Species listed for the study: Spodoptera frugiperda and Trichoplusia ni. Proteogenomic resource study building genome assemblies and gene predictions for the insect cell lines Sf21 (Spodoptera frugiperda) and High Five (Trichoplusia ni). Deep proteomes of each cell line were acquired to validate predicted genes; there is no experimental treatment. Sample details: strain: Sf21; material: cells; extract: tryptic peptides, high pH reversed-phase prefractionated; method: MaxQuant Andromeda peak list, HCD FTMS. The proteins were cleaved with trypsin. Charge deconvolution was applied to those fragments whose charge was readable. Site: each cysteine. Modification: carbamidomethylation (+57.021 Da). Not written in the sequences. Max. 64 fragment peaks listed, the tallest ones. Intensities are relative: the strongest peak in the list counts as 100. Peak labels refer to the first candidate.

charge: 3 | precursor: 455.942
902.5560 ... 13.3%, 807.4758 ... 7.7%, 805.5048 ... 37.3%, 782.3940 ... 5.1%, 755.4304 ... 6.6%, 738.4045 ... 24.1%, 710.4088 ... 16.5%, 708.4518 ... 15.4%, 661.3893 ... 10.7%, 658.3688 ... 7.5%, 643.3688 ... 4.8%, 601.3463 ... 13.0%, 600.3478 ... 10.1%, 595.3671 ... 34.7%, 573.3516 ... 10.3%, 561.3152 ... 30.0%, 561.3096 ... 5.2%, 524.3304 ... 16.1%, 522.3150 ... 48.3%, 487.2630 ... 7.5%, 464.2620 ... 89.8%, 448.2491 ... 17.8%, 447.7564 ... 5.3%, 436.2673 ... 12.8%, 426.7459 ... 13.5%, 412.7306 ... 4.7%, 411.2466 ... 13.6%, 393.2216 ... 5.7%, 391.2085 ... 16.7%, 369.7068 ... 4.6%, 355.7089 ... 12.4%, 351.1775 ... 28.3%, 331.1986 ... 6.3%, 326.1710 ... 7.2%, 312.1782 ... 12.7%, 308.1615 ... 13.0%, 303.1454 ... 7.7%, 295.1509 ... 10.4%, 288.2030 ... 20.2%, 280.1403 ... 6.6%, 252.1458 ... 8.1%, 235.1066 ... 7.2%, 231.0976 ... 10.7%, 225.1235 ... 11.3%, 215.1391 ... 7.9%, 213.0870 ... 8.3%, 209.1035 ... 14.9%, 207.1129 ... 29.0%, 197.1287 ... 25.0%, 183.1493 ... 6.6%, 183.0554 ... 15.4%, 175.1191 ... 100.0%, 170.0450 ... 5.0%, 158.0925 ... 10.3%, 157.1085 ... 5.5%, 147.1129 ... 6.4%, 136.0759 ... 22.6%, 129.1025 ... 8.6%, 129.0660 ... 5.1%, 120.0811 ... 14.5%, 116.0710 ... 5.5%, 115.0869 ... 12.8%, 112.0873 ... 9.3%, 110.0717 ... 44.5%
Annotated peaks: 175.1191 (y1) | 312.1782 (y2) | 411.2466 (y3) | 524.3304 (y4) | 595.3671 (y5) | 708.4518 (y6) | 805.5048 (y7) | 902.5560 (y8) | 209.1035 (b2) | 280.1403 (b3) | 351.1775 (b4) | 464.2620 (b5) | 561.3152 (b6) | 658.3688 (b7) | 157.1085 (y1-H2O) | 158.0925 (y1-NH3) | 295.1509 (y2-NH3) | 252.1458 (a3) | 436.2673 (a5) | 110.0717 (imm. H) | 112.0873 (imm. R-NH3)
Rank 1: HAAALPPLALVHR, probability 99%
Elemental formula: C63H104N20O14
Calculated mass: 1364.8041 Da
Explained intensity: 51%
Residues the ladder does not order: H1-A2